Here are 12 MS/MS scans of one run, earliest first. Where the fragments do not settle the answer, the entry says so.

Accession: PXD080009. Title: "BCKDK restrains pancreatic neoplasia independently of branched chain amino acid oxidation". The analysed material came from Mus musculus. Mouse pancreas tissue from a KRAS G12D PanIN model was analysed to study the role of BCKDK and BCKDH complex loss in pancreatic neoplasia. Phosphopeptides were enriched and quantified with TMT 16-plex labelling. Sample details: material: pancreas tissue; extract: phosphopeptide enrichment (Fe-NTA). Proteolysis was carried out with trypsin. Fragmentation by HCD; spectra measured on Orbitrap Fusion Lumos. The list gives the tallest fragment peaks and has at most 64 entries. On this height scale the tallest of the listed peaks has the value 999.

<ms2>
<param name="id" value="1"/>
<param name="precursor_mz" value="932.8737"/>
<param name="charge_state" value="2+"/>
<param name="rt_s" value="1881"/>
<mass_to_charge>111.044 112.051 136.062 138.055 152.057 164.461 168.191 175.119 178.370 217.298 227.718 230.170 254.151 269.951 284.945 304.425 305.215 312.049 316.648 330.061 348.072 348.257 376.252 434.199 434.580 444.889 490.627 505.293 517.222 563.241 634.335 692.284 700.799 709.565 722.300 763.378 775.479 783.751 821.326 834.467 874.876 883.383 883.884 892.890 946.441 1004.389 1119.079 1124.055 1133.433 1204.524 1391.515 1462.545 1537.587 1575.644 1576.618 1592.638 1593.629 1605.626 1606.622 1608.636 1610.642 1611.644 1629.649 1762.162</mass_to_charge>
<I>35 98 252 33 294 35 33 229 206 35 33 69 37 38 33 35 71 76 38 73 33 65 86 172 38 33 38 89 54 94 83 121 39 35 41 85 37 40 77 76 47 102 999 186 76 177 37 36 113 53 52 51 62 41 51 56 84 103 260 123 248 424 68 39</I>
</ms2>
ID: (tmtpro)-AEEEGGS(ph)EEEGSDR
Confidence: 0.99
Next best: none
Modified residues: a TMTpro tag on the N-terminus and phosphorylation on S7; Elemental formula: C63[13C]7H111N18[15N]2O37P; Calculated mass: 1863.7332 Da; Explained intensity: 42%; Order not fixed by the main ion series: G5-S7, G11-D13
Interpreted peaks: {"y1 +R": 175.12, "y4 +GSD": 434.20, "y5 +E": 563.24, "y6 +E": 692.28, "y7 +E": 821.33, "b1 +(tmtpro)-A": 376.25, "b2 +E": 505.29, "b3 +E": 634.34, "b4 +E": 763.38, "y10-98": 1004.39, "y11-98": 1133.43, "y13-98": 1391.52, "b7-98": 946.44, "b9-98": 1204.52, "b13-98": 1592.64, "a1": 348.26, "prec-98(2+)": 883.88, "tag ion": 305.22, "b13-98 13C": 1593.63}

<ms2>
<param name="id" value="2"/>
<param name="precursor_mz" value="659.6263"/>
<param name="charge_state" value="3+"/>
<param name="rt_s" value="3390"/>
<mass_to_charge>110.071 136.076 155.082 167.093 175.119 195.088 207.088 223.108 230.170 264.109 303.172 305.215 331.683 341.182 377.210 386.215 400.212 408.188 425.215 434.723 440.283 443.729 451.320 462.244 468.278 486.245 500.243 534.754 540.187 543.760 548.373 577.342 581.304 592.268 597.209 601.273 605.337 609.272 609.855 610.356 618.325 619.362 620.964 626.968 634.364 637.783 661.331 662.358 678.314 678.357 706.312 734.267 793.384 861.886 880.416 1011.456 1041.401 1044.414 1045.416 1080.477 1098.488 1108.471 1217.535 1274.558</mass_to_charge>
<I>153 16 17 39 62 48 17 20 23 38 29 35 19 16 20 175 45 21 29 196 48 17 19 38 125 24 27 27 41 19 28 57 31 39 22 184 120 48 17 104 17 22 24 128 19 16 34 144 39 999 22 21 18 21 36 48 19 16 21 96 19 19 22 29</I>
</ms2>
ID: (tmtpro)-YHGHS(ph)MSDPGVSYR
Confidence: 0.99
Next best: none
Modified residues: a TMTpro tag on the N-terminus and phosphorylation on S5; Elemental formula: C76[13C]7H123N22[15N]2O28PS; Calculated mass: 1975.8573 Da; Explained intensity: 78%; Order not fixed by the main ion series: G10-V11, S12-Y13
Interpreted peaks: {"y1 +R": 175.12, "y3 +SY": 425.22, "y5 +GV": 581.30, "y6 +P": 678.36, "y7 +D": 793.38, "y8 +S": 880.42, "y9 +M": 1011.46, "b1 +(tmtpro)-Y": 468.28, "b2 +H": 605.34, "b2(2+)": 303.17, "b3 +G": 662.36, "b3(2+)": 331.68, "b4(2+) +H": 400.21, "y3-17": 408.19, "y6-17": 661.33, "y10-98": 1080.48, "y11-98": 1217.54, "y11-98(2+)": 609.27, "y12-98": 1274.56, "y12-98(2+)": 637.78, "y13-98(2+)": 706.31, "b5-98(2+)": 434.72, "b6-98(2+)": 500.24, "b7-98(2+)": 543.76, "b8-98(2+)": 601.27, "b10-98(2+)": 678.31, "a1": 440.28, "a2": 577.34, "a3": 634.36, "prec-98(3+)": 626.97, "PG internal": 155.08, "HG-28 internal": 167.09, "HG internal": 195.09, "PGVS internal": 341.18, "imm. H": 110.07, "imm. Y": 136.08, "tag ion": 305.22}

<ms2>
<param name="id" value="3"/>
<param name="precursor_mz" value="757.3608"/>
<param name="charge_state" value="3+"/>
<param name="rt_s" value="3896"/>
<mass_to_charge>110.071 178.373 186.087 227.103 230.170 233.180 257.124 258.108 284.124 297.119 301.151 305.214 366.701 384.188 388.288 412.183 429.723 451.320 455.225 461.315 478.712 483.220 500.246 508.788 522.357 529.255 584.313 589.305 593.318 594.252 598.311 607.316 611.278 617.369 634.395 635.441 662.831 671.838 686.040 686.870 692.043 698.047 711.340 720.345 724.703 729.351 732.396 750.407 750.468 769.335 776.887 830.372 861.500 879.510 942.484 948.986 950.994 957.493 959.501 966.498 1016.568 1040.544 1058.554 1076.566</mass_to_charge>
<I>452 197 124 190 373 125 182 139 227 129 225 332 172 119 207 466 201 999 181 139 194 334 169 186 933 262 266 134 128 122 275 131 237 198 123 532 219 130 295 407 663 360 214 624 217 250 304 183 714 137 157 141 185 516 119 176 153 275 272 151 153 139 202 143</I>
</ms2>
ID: (tmtpro)-RSS(ph)DGS(ph)LSHEDLAK(tmtpro)
Confidence: 0.50
Next best: (tmtpro)-RS(ph)SDGS(ph)LSHEDLAK(tmtpro) (prob. 0.45)
Interpreted peaks for the first candidate: {"y1 +K(tmtpro)": 451.32, "y2 +A": 522.36, "y3 +L": 635.44, "y4 +D": 750.47, "y5 +E": 879.51, "y6 +H": 1016.57, "y6(2+)": 508.79, "b1 +(tmtpro)-R": 461.32, "b4 +SS(ph)D": 830.37, "y5-18": 861.50, "b3-98": 617.37, "b4-98": 732.40, "b4-98(2+)": 366.70, "b6-98(2+)": 478.71, "b11-98(2+)": 769.34, "prec-98(3+)": 724.70, "imm. H": 110.07, "tag ion": 305.21}

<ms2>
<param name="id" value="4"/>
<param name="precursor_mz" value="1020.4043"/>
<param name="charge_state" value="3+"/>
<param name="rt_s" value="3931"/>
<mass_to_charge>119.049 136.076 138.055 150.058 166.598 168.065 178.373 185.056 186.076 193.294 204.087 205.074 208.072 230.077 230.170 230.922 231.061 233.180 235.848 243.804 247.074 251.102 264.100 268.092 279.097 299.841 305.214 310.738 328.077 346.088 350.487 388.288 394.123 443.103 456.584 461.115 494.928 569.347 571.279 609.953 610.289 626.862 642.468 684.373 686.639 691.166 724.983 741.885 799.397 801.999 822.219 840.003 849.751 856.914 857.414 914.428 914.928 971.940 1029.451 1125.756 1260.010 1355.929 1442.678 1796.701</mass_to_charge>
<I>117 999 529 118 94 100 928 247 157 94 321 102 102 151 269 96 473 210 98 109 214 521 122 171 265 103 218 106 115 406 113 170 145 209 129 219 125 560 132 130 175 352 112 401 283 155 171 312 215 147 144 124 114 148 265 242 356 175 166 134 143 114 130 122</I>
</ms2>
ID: (tmtpro)-K(tmtpro)REDDDDDDDDDDDDDYDNM
Confidence: 0.99
Next best: none
Modified residues: a TMTpro tag on the N-terminus and a TMTpro tag on K1; Elemental formula: C107[13C]14H177N27[15N]4O59S; Calculated mass: 3058.1875 Da; Explained intensity: 40%; Order not fixed by the main ion series: K1-D4, D13-D18
Interpreted peaks: {"y1 +M": 150.06, "y2 +N": 264.10, "b4(2+)": 569.35, "b5(2+) +D": 626.86, "b6(2+) +D": 684.37, "b7(2+) +D": 741.89, "b8(2+) +D": 799.40, "b9(2+) +D": 856.91, "b10(2+) +D": 914.43, "b11(2+) +D": 971.94, "b12(2+) +D": 1029.45, "y2-17": 247.07, "DDD internal": 346.09, "DDY internal": 394.12, "DDDD internal": 461.12, "imm. Y": 136.08, "tag ion": 305.21, "b9(2+) 13C": 857.41, "b10(2+) 13C": 914.93}

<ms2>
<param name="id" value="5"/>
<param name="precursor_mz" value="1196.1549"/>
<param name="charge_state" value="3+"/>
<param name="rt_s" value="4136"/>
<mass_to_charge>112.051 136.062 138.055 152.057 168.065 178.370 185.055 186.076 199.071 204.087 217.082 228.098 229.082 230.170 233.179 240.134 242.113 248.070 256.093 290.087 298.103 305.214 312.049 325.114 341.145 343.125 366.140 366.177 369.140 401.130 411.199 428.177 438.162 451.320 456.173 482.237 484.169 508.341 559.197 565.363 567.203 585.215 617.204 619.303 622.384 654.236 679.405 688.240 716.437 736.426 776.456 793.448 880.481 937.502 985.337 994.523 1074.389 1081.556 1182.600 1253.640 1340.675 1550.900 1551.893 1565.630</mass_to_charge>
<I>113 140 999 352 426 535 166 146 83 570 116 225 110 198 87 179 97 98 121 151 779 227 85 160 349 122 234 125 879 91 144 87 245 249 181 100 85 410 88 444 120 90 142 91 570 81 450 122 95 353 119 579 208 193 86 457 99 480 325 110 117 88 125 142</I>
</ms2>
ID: (ac)-ADS(ph)ASESDTDAAGGGPAAMQSSC(cam)SATSGGSGGGGGGK(tmtpro)
Confidence: 0.75
Next best: (ac)-ADSAS(ph)ESDTDAAGGGPAAMQSSC(cam)SATSGGSGGGGGGK(tmtpro) (prob. 0.10); (ac)-ADSASES(ph)DTDAAGGGPAAMQSSC(cam)SATSGGSGGGGGGK(tmtpro) (prob. 0.05); (ac)-ADSASESDT(ph)DAAGGGPAAMQSSC(cam)SATSGGSGGGGGGK(tmtpro) (prob. 0.05)
Interpreted peaks for the first candidate: {"y1 +K(tmtpro)": 451.32, "y2 +G": 508.34, "y3 +G": 565.36, "y4 +G": 622.38, "y5 +G": 679.41, "y6 +G": 736.43, "y7 +G": 793.45, "y8 +S": 880.48, "y9 +G": 937.50, "y10 +G": 994.52, "y11 +S": 1081.56, "y12 +T": 1182.60, "y13 +A": 1253.64, "y14 +S": 1340.68, "b2 +(ac)-AD": 229.08, "b3-98": 298.10, "b4-98": 369.14, "b5-98": 456.17, "b6-98": 585.22, "b11-98": 1074.39, "SE-18 internal": 199.07, "SE internal": 217.08, "PAA internal": 240.13, "SC(cam) internal": 248.07, "tag ion": 305.21}

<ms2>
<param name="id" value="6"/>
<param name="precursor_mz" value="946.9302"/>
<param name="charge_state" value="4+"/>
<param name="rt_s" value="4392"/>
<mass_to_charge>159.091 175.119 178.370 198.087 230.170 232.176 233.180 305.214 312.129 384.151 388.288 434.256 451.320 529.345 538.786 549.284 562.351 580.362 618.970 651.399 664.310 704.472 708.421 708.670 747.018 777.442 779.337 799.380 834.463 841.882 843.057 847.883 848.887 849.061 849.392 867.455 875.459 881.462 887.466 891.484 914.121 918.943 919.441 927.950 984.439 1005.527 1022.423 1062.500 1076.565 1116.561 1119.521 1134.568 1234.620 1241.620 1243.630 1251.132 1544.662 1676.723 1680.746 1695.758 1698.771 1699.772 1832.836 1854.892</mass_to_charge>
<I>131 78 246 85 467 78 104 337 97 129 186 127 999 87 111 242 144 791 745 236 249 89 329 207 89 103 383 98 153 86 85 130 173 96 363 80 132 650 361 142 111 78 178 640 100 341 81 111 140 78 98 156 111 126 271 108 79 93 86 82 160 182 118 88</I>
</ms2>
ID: (tmtpro)-EDDDNEK(tmtpro)REDPGDNWEEGGGGS(ph)GAEK(tmtpro)
Confidence: 0.99
Next best: none
Modified residues: a TMTpro tag on the N-terminus, a TMTpro tag on K7, phosphorylation on S22 and a TMTpro tag on K26; Elemental formula: C134[13C]21H238N37[15N]6O64P; Calculated mass: 3783.6955 Da; Explained intensity: 56%; Order not fixed by the main ion series: N5-E6, K7-D10, P11-D13, W15-S22
Interpreted peaks: {"y1 +K(tmtpro)": 451.32, "y2 +E": 580.36, "y3 +A": 651.40, "y4 +G": 708.42, "b1 +(tmtpro)-E": 434.26, "b2 +D": 549.28, "b3 +D": 664.31, "b4 +D": 779.34, "b6 +NE": 1022.42, "b10": 1854.89, "b10(2+)": 927.95, "b10(3+)": 618.97, "b13(2+) +PGD": 1062.50, "b13(3+)": 708.67, "b14(2+) +N": 1119.52, "y2-18": 562.35, "y5-98": 777.44, "y6-98": 834.46, "y7-98": 891.48, "y9-98": 1005.53, "y10-98": 1134.57, "y16-98": 1832.84, "b10-18(2+)": 918.94, "b10-17(2+)": 919.44, "PGDN internal": 384.15, "imm. W": 159.09, "tag ion": 305.21}

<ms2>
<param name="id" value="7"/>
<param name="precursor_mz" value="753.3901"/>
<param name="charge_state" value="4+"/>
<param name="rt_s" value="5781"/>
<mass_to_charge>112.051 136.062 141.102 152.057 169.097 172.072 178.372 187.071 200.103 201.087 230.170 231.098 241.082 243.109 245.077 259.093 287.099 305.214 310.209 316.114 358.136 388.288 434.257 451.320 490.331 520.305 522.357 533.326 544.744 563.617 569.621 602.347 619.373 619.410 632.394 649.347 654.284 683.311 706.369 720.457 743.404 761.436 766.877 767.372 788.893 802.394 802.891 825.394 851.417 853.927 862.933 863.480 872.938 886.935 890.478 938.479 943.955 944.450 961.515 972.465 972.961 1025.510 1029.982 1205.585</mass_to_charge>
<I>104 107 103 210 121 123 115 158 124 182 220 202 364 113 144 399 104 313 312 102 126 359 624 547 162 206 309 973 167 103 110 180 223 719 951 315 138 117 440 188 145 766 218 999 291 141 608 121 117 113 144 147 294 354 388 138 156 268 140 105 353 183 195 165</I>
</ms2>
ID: (tmtpro)-GSAEGSS(ph)DEEGK(tmtpro)LVIDEPAK(tmtpro)
Confidence: 0.50
Next best: (tmtpro)-GSAEGS(ph)SDEEGK(tmtpro)LVIDEPAK(tmtpro) (prob. 0.35)
Interpreted peaks for the first candidate: {"y1 +K(tmtpro)": 451.32, "y2 +A": 522.36, "y3 +P": 619.41, "y3(2+)": 310.21, "y5 +DE": 863.48, "b3 +(tmtpro)-GSA": 520.31, "b4 +E": 649.35, "b5 +G": 706.37, "b12-98(2+)": 862.93, "tag ion": 305.21}

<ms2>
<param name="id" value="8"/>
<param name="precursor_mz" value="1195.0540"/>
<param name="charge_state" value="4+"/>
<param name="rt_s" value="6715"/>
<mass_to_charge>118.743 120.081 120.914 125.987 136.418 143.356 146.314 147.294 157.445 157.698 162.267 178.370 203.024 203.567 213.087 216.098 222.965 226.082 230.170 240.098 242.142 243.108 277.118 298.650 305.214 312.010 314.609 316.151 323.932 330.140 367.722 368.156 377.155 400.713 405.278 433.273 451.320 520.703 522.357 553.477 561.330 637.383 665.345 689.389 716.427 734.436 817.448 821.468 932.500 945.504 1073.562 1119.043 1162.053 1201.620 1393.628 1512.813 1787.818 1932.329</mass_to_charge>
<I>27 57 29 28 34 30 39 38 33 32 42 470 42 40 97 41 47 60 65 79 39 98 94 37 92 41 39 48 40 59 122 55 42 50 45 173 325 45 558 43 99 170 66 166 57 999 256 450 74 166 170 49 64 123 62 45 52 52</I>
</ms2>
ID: (tmtpro)-QQQQQQQQQQQEQQHSSFEDELS(ph)EVFENQSPDAK(tmtpro)
Confidence: 0.45
Next best: (tmtpro)-QQQQQQQQQQQEQQHSS(ph)FEDELSEVFENQSPDAK(tmtpro) (prob. 0.35); (tmtpro)-QQQQQQQQQQQEQQHS(ph)SFEDELSEVFENQSPDAK(tmtpro) (prob. 0.10)
Interpreted peaks for the first candidate: {"y1 +K(tmtpro)": 451.32, "y2 +A": 522.36, "y3 +D": 637.38, "y4 +P": 734.44, "y4(2+)": 367.72, "y5 +S": 821.47, "b1 +(tmtpro)-Q": 433.27, "b2 +Q": 561.33, "b3 +Q": 689.39, "b4 +Q": 817.45, "b5 +Q": 945.50, "b6 +Q": 1073.56, "b7 +Q": 1201.62, "b16(2+)": 1162.05, "y4-18": 716.43, "y6-17": 932.50, "a1": 405.28, "PD internal": 213.09, "QS internal": 216.10, "NQ internal": 243.11, "FE internal": 277.12, "NQS internal": 330.14, "imm. F": 120.08, "tag ion": 305.21}

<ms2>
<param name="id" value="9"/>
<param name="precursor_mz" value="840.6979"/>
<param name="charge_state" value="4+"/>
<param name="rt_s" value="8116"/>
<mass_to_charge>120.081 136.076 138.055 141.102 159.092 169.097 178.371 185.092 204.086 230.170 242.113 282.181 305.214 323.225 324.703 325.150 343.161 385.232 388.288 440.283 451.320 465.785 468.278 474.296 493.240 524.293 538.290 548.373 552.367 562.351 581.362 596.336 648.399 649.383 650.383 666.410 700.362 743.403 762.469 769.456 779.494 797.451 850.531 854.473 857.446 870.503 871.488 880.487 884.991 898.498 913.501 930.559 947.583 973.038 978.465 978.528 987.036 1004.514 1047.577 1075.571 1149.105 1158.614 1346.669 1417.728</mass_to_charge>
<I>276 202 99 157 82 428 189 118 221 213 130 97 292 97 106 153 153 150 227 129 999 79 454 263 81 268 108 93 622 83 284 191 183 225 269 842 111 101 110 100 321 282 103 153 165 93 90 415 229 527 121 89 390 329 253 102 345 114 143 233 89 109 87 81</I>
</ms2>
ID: (tmtpro)-YLS(ph)FTPPEK(tmtpro)DGFPSGTPALNTK(tmtpro)
Confidence: 0.95
Next best: none
Modified residues: a TMTpro tag on the N-terminus, phosphorylation on S3, a TMTpro tag on K9 and a TMTpro tag on K22; Elemental formula: C133[13C]21H239N28[15N]6O46P; Calculated mass: 3358.7672 Da; Explained intensity: 67%; Order not fixed by the main ion series: S3-T16
Interpreted peaks: {"y1 +K(tmtpro)": 451.32, "y2 +T": 552.37, "y3 +N": 666.41, "y4 +L": 779.49, "y5 +A": 850.53, "y6 +P": 947.58, "y6(2+)": 474.30, "b1 +(tmtpro)-Y": 468.28, "b2 +L": 581.36, "y3-18": 648.40, "y3-17": 649.38, "y3-18(2+)": 324.70, "y4-17": 762.47, "y6-17": 930.56, "y6-17(2+)": 465.79, "b3-98": 650.38, "b4-98": 797.45, "b5-98": 898.50, "b5-18": 978.47, "b10-98(2+)": 884.99, "b11-98(2+)": 913.50, "b12-98(2+)": 987.04, "a1": 440.28, "PA-28 internal": 141.10, "PA internal": 169.10, "PS internal": 185.09, "PSG internal": 242.11, "PAL internal": 282.18, "PSGT internal": 343.16, "EK(tmtpro) internal": 562.35, "PPEK(tmtpro)D internal": 871.49, "imm. F": 120.08, "imm. Y": 136.08, "tag ion": 305.21}

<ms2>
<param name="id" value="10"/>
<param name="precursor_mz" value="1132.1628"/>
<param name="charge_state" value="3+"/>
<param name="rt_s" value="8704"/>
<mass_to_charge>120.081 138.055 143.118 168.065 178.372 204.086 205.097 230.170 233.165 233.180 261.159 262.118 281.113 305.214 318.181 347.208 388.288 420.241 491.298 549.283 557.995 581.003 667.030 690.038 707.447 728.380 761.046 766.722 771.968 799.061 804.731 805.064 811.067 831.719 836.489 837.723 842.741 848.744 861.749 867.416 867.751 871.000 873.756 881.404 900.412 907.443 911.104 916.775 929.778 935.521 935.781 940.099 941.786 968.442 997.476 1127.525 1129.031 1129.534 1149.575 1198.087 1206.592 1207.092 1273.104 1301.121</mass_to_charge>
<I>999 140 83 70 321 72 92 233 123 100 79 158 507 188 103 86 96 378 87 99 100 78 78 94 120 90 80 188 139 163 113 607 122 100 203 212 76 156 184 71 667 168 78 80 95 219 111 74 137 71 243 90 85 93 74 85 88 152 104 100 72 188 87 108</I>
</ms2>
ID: (tmtpro)-DEK(tmtpro)K(tmtpro)EES(ph)EES(ph)DDDMGFGLFD
Confidence: 0.90
Next best: none
Modified residues: a TMTpro tag on the N-terminus, a TMTpro tag on K3, a TMTpro tag on K4, phosphorylation on S7 and phosphorylation on S10; Elemental formula: C120[13C]21H217N25[15N]6O58P2S; Calculated mass: 3393.4706 Da; Explained intensity: 31%; Order not fixed by the main ion series: S7-L18, F19-D20
Interpreted peaks: {"y2 +FD": 281.11, "b1 +(tmtpro)-D": 420.24, "b2 +E": 549.28, "b3(2+) +K(tmtpro)": 491.30, "b4(2+) +K(tmtpro)": 707.45, "b5(2+) +E": 771.97, "b6(2+) +E": 836.49, "b7-98(2+)": 871.00, "b8-98(2+)": 935.52, "GFG internal": 262.12, "FGL internal": 318.18, "imm. F": 120.08, "tag ion": 305.21}

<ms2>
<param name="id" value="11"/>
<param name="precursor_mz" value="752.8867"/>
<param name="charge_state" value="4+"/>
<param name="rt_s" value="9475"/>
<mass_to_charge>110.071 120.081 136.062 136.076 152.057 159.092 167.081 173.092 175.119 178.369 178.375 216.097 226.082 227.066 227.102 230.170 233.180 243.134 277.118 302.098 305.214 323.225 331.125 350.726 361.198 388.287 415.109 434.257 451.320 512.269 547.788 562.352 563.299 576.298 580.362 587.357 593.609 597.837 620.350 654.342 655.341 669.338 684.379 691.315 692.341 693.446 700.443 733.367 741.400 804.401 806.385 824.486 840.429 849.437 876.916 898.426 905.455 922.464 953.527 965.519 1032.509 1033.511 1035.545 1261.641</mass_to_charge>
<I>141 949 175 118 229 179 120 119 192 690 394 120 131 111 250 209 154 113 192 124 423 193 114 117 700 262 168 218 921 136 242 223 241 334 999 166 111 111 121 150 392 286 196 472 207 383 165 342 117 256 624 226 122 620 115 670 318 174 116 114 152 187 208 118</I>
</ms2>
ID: (tmtpro)-RGS(ph)LPAGAGWQNTDLFEMIEK(tmtpro)
Confidence: 0.99
Next best: none
Modified residues: a TMTpro tag on the N-terminus, phosphorylation on S3 and a TMTpro tag on K21; Elemental formula: C118[13C]14H209N30[15N]4O41PS; Calculated mass: 3007.5124 Da; Explained intensity: 49%; Order not fixed by the main ion series: R1-G7, N12-D14, L15-F16
Interpreted peaks: {"y1 +K(tmtpro)": 451.32, "y2 +E": 580.36, "y3 +I": 693.45, "y4 +M": 824.49, "y5 +E": 953.53, "b7(2+)": 512.27, "b8(2+) +A": 547.79, "b9(2+) +G": 576.30, "b10(2+) +W": 669.34, "b11(2+) +Q": 733.37, "b14(2+) +NTD": 898.43, "y2-18": 562.35, "b3-98": 587.36, "b4-98": 700.44, "b4-98(2+)": 350.73, "b10-98(2+)": 620.35, "b11-98(2+)": 684.38, "b12-98(2+)": 741.40, "b14-98(2+)": 849.44, "NT internal": 216.10, "IE internal": 243.13, "FE internal": 277.12, "NTD internal": 331.13, "imm. F": 120.08, "imm. W": 159.09, "tag ion": 305.21}

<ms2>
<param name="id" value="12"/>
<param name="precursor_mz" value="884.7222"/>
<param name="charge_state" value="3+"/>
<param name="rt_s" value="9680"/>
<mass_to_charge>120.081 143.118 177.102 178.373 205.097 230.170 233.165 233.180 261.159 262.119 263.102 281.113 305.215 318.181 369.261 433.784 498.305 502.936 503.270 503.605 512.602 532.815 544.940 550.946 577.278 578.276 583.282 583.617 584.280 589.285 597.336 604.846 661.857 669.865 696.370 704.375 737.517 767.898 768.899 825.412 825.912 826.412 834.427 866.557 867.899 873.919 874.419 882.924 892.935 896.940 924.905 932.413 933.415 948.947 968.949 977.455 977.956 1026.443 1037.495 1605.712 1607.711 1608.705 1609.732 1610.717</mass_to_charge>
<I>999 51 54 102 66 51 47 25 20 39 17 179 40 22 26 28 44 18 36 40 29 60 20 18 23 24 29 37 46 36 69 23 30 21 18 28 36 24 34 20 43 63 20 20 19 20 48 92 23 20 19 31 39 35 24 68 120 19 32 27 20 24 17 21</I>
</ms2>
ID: (tmtpro)-K(tmtpro)EES(ph)EESEDDMGFGLFD
Confidence: 0.90
Next best: none
Modified residues: a TMTpro tag on the N-terminus, a TMTpro tag on K1 and phosphorylation on S4; Elemental formula: C98[13C]14H169N20[15N]4O45PS; Calculated mass: 2651.1483 Da; Explained intensity: 53%; Order not fixed by the main ion series: S4-L15, F16-D17
Interpreted peaks: {"y2 +FD": 281.11, "b1 +(tmtpro)-K(tmtpro)": 737.52, "b1(2+)": 369.26, "b2 +E": 866.56, "b2(2+)": 433.78, "b3(2+) +E": 498.31, "y2-18": 263.10, "b4-98(2+)": 532.82, "b5-98(2+)": 597.34, "b6-98(2+)": 661.86, "b10-18(2+)": 924.91, "GF-28 internal": 177.10, "GF internal": 205.10, "LF-28 internal": 233.17, "LF internal": 261.16, "GFG internal": 262.12, "FGL internal": 318.18, "imm. F": 120.08, "tag ion": 305.22}